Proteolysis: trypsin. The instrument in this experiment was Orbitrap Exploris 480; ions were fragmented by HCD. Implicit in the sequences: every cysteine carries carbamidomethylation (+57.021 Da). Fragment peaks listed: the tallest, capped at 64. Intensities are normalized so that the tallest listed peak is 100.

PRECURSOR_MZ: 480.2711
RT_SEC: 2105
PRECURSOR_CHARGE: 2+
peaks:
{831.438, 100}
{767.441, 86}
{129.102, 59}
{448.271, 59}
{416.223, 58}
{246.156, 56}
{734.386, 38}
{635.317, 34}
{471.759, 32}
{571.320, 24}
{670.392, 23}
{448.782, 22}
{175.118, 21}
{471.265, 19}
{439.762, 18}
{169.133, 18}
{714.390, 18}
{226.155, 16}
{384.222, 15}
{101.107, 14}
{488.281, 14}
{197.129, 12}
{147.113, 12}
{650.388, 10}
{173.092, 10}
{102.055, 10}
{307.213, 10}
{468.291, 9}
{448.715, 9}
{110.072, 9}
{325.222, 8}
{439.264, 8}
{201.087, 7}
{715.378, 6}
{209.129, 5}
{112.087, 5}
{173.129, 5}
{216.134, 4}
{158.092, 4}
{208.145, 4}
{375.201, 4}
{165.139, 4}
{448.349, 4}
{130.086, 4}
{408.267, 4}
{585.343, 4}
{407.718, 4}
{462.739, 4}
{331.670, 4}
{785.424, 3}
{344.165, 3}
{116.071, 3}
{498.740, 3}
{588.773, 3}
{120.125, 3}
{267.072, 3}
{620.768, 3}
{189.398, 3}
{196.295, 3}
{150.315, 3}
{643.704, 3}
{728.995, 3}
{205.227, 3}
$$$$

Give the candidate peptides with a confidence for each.
- KPVM[Oxidation]IEAR (confident)

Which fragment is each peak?
101.107 is a1, 102.055 is immonium E, 112.087 is immonium R-17, 158.092 is y1-17, 169.133 is PV-28 internal, 173.092 is EA-28 internal, 175.118 is y1, 197.129 is PV internal, 201.087 is EA internal, 208.145 is b2-18, 209.129 is b2-17, 226.155 is b2, 246.156 is y2, 307.213 is b3-18, 325.222 is b3, 344.165 is PVM[Oxidation] internal, 375.201 is y3, 384.222 is y7-64^2, 416.223 is y7^2, 448.271 is precursor-64^2, 471.265 is precursor-18^2, 471.759 is precursor-17^2, 488.281 is y4, 571.320 is y5-64, 585.343 is b5, 635.317 is y5, 650.388 is b6-64, 670.392 is y6-64, 714.390 is b6, 734.386 is y6, 767.441 is y7-64, 785.424 is b7, 831.438 is y7